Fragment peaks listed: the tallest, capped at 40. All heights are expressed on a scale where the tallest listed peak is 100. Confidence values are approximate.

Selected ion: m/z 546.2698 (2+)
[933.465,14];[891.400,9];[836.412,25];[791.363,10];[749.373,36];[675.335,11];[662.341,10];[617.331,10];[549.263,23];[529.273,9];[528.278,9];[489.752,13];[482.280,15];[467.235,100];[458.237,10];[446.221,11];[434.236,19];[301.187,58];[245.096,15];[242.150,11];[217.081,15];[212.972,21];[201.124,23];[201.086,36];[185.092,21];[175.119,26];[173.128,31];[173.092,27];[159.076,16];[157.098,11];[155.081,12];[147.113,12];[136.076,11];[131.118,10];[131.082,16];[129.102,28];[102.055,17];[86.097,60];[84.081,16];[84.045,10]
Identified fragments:
- imm. L/I, 86.097
- a2, 131.082
- int. AT-18, 155.081
- int. PS-28, 157.098
- b2, 159.076
- int. AT, 173.092
- int. SL-28, 173.128
- y1, 175.119
- int. PS, 185.092
- int. SL, 201.124
- y4, 434.236
- y9^2, 467.235
- y5, 549.263
- y6, 662.341
- y7, 749.373
- y8, 836.412
- y9, 933.465
Suggested sequence: SAPSSLDSATR
Match confidence: 0.99
Formula: C43H74N14O19
Monoisotopic mass: 1090.5255 Da
Mass error: -0.4 ppm
Cleavages seen: 7 of 10

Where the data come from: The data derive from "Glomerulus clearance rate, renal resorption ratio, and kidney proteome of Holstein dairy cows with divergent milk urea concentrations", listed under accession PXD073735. Sampled organism(s): Bos taurus. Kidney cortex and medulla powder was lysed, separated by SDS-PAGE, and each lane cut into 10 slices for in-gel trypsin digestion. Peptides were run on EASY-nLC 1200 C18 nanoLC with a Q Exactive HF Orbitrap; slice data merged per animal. Proteolytic enzyme: trypsin. Which instrument? Q Exactive HF.